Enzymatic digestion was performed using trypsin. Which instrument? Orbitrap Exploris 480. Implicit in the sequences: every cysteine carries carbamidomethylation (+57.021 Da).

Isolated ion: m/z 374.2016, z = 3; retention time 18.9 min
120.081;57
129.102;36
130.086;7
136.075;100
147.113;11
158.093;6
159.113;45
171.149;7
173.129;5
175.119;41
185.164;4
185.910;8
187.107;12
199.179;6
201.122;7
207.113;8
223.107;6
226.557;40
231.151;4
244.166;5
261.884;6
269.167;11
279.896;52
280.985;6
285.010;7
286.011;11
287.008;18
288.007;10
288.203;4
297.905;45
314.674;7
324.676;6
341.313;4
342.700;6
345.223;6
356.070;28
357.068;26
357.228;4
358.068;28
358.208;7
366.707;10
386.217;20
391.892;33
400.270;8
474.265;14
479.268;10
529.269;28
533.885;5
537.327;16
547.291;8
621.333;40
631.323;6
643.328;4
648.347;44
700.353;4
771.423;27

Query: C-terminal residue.
K, that is, lysine.

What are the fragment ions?
147.113 is y1, 244.166 is y2, 400.270 is y3, 537.327 is y4, 269.167 is y4 2+, 342.700 is y5 2+, 771.423 is y6, 386.217 is y6 2+, 479.268 is y8 2+, 129.102 is y1-H2O, 130.086 is y1-NH3, 223.107 is a2, 120.081 is imm. F, 136.075 is imm. Y

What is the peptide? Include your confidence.
YSVSFHRPK, probability 99%

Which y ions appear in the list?
y1, y2, y3, y4, y5, y6 and y8.

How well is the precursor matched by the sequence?
Calculation gives m/z 374.2015, hence an error of +0.4 ppm.

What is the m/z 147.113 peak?
m/z 147.113 is assigned as y1, that is, the last residue (K), charge 1+.

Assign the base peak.
Assignment for m/z 136.075: imm. Y, i.e. the immonium ion of tyrosine.